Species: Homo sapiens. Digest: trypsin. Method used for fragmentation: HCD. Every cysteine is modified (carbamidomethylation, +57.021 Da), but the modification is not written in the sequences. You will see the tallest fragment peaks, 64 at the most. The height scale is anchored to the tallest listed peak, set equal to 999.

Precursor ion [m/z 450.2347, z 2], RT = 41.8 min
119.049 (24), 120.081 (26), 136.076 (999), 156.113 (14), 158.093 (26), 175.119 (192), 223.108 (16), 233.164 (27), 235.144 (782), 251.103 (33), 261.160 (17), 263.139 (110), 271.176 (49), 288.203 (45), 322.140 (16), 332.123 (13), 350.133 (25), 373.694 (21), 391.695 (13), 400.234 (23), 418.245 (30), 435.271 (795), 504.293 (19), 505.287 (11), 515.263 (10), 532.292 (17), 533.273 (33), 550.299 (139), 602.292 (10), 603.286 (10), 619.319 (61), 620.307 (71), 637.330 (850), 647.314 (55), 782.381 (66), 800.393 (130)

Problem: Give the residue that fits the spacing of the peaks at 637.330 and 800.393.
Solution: The gap comes to 163.063. The residue that fits is tyrosine (Y), residue mass 163.063.

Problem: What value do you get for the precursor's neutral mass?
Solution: 898.455 Da. Working: subtract the proton mass 1.00728 from the m/z, then multiply by 2.

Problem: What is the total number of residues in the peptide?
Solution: 7 residues.

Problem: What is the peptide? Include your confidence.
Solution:
* VYSN(deam)FLR (confidence 0.99)

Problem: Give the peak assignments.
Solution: 120.081: imm F; 136.076: imm Y; 158.093: y1-17; 175.119: y1; 223.108: internal YS-28; 233.164: internal FL-28; 235.144: a2; 251.103: internal YS; 261.160: internal FL; 263.139: b2; 271.176: y2-17; 288.203: y2; 332.123: internal SN(deam)F-18; 350.133: internal SN(deam)F; 391.695: y6-18^2; 418.245: y3-17; 435.271: y3; 533.273: y4-17; 550.299: y4; 619.319: y5-18; 620.307: y5-17; 637.330: y5; 782.381: y6-18; 800.393: y6

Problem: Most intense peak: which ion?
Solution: m/z 136.076: imm Y, the immonium ion of tyrosine.

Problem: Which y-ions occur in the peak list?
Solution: y1, y2, y3, y4, y5 and y6.

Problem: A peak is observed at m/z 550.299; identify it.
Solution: m/z 550.299 corresponds to y4, i.e. the last 4 residues (NFLR), charge 1+.

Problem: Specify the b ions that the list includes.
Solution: b2.